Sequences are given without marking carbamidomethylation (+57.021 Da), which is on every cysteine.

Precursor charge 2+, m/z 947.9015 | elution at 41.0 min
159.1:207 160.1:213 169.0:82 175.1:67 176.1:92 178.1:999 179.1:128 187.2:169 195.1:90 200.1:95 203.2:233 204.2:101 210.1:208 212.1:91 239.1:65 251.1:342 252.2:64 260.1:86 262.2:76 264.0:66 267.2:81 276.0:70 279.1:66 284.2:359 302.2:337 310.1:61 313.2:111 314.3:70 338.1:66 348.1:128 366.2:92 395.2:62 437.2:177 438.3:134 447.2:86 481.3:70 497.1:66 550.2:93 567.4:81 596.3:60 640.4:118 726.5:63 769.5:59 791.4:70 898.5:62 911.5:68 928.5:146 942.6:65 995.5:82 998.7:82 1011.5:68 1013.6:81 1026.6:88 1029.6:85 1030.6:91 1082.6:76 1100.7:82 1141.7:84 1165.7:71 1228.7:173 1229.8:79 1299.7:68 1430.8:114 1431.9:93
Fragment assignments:
- 284.2: b(3)-H2O
- 302.2: b(3)
- 203.2: y(2)
- 159.1: a(2)
- 437.2: a(4)
- 1228.7: y(11)
- 187.2: b(2)
- 640.4: y(6)
- 1430.8: y(13)
- 313.2: y(3)-H2O
- 1431.9: y(13) 13C
- 447.2: b(4)-H2O
- 169.0: b(2)-H2O
- 998.7: y(9)
- 1229.8: y(11) 13C
- 898.5: y(16)(2+)
- 769.5: y(7)
Peptide call: VSDYSDDDTQEHTAQAL
Estimated confidence: very high
Modifications: none
Formula: C77H115N21O35
Bonds covered: 9 of 16
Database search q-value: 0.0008
Neutral mass: 1893.788 Da
Specificity: one end was not made by the enzyme
Order not fixed by the main ion series: S5-D6, T9-Q10, H12-Q15, A16-L17

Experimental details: The enzyme used for digestion was trypsin. Peptide fragmentation: HCD. Fragment tolerance: 0.5 m/z.